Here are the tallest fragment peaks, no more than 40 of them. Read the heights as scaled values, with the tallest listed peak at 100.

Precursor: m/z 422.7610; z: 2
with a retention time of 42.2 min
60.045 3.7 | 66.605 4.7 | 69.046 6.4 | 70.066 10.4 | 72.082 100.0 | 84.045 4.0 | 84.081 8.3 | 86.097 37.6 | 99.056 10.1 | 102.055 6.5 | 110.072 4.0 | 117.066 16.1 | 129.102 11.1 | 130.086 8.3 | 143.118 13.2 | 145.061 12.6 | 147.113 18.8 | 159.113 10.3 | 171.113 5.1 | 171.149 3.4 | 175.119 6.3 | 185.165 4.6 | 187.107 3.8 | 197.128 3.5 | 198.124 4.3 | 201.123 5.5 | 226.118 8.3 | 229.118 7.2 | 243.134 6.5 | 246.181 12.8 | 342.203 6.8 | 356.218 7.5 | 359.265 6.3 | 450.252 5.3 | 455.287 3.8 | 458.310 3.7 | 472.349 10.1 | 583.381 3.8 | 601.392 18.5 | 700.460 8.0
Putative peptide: GSVELLVK - 0.99
Mods: none
Elemental formula: C38H69N9O12
Theoretical neutral mass: 843.5066 Da
Bond coverage: 6 of 7
Neutral mass: 843.507 Da
Explained peaks: imm. S at 60.05, imm. V at 72.08, imm. E-H2O at 84.05, imm. K-NH3 at 84.08, imm. L/I at 86.10, imm. E at 102.06, a2 at 117.07, y1-H2O at 129.10, y1-NH3 at 130.09, b2 at 145.06, y1 at 147.11, int(SV-CO) at 159.11, int(SV) at 187.11, int(VE-CO) at 201.12, b3-H2O at 226.12, int(VE) at 229.12, int(EL) at 243.13, y2 at 246.18, int(VEL) at 342.20, int(ELL) at 356.22, y3 at 359.27, int(VELL) at 455.29, y4 at 472.35, y5-H2O at 583.38, y5 at 601.39, y6 at 700.46

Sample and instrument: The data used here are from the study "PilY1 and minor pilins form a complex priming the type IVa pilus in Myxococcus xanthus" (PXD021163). Species of origin: Myxococcus xanthus DK 1622. Recorded for this sample: strain: DK1622 derivative. Enzyme: trypsin. Note that the instrument was Q Exactive.